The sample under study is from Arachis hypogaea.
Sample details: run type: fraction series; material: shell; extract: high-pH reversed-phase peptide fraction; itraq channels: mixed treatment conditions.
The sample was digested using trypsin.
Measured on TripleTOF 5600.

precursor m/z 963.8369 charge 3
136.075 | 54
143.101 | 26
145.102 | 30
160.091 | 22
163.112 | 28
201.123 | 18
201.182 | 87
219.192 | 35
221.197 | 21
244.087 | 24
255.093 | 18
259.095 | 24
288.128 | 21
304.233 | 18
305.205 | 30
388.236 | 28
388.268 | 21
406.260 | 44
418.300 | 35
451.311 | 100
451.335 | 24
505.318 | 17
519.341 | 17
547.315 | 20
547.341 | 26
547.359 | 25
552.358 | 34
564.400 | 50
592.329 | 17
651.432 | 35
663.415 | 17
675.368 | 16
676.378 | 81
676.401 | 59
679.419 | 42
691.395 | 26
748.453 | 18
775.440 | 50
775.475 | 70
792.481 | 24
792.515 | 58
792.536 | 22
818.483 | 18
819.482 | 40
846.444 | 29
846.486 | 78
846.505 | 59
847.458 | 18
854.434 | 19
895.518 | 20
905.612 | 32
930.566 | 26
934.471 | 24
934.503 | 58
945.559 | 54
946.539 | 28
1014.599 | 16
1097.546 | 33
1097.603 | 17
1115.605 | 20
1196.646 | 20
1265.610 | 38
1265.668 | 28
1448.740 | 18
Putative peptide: [iTRAQ8plex]-TWVQDYVSLYYASDNEVTK[iTRAQ8plex] (almost certain, 99%)
Modified residues: an iTRAQ 8-plex tag on the N-terminus and an iTRAQ 8-plex tag on K19 | Elemental formula: C118[13C]14H197N29[15N]2O41 | Monoisotopic mass: 2888.4694 Da | Explained intensity: 24% | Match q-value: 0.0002
Peaks accounted for: {"451.31": "y1", "552.36": "y2", "651.43": "y3", "406.26": "b1", "592.33": "b2", "691.40": "b3", "819.48": "b4", "934.50": "b5", "1097.55": "b6", "1196.65": "b7", "1265.67": "b8-18", "663.42": "a3", "136.08": "imm. Y"}